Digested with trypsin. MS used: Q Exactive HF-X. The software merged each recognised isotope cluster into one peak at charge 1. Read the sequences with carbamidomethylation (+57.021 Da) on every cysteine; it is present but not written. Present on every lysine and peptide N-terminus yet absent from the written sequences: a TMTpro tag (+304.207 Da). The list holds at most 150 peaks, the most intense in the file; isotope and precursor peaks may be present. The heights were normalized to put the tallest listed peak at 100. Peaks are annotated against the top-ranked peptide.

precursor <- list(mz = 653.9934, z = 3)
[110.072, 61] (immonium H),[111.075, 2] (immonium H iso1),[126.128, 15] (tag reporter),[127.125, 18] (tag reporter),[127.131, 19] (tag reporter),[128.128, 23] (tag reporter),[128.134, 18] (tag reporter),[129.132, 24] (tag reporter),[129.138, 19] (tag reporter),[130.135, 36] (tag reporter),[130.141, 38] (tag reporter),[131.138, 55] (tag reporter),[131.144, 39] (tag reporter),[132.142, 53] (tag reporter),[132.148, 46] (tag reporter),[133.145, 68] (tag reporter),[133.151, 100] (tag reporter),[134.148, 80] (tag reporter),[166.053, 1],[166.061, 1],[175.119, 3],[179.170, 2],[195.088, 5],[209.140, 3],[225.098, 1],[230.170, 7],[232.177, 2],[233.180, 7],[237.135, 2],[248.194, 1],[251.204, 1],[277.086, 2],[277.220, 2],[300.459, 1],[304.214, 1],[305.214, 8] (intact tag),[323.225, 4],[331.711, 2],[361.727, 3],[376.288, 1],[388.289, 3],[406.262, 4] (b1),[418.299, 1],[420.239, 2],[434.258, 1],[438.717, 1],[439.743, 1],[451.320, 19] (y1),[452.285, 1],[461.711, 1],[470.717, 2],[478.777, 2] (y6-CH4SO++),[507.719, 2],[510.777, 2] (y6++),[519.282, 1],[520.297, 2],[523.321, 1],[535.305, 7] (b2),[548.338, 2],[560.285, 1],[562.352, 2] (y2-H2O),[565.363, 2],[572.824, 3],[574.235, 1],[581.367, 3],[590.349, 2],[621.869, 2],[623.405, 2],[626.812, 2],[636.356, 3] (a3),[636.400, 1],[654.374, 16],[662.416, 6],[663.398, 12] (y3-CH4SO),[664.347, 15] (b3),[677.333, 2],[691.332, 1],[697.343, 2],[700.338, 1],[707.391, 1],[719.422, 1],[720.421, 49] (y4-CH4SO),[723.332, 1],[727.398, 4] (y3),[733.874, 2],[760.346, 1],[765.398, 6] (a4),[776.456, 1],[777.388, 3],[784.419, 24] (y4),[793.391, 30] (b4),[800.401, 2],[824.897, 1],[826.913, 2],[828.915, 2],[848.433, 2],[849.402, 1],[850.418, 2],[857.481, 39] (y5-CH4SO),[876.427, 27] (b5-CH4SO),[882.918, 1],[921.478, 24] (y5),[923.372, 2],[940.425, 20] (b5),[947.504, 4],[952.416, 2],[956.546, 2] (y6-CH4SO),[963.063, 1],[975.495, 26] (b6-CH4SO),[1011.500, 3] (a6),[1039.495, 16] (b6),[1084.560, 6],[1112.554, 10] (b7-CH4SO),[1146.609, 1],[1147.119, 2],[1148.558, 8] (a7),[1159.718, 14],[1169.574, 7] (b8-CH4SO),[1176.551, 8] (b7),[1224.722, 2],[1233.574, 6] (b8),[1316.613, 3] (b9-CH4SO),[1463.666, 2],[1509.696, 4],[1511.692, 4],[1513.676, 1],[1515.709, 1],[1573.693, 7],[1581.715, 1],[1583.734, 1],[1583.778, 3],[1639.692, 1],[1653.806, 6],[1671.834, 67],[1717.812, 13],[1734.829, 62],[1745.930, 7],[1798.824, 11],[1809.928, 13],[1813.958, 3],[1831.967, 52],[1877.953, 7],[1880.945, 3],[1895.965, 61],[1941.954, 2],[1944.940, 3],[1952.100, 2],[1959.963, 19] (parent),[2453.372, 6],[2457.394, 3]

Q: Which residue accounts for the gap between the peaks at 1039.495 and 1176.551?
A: Spacing 137.056 -> histidine (H), residue mass 137.059.

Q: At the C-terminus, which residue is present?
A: K = lysine.

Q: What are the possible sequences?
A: TEEEM[Oxidation]VHGM[Oxidation]EK 0.99